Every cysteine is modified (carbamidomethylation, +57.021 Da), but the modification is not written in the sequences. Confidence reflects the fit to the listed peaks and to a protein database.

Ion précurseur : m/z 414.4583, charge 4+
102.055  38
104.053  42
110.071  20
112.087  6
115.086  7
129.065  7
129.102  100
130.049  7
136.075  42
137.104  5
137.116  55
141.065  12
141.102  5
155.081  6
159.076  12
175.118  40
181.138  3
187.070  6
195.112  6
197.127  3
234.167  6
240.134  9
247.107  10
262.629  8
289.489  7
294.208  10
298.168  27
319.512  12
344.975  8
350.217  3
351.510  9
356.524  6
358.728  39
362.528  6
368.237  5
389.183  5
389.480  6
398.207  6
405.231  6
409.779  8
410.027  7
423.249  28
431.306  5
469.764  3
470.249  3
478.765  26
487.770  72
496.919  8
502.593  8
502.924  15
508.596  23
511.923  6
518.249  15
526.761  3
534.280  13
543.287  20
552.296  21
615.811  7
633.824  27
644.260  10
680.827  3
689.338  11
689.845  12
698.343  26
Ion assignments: 175.118 [y1], 431.306 [y3], 294.208 [y4^2], 358.728 [y5^2], 423.249 [y6^2], 487.770 [y7^2], 552.296 [y8^2], 633.824 [y9^2], 698.343 [y10^2], 508.596 [y11^3], 389.183 [b3], 350.217 [y5-NH3^2], 478.765 [y7-H2O^2], 543.287 [y8-H2O^2], 689.338 [y10-H2O^2], 102.055 [immonium E], 104.053 [immonium M], 112.087 [immonium R-NH3], 136.075 [immonium Y], 689.845 [y10-H2O^2 isotope]
Rank 1: MKEYEEEERKKR
Certainty: 99%
Intensity explained: 50%; Backbone bonds with an ion: 10 of 11; From protein: Hsp90 co-chaperone Cdc37 (CDC37, Q16543); Protein's organism: Homo sapiens; Precursor neutral mass: 1653.804 Da; Order not fixed by the main ion series: none

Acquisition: The biological source of the sample is Homo sapiens. Recorded for this sample: material: cell lysate; method: SILAC, Q Exactive; silac pair: MCF-10A vs MCF-7. Fragmentation by HCD.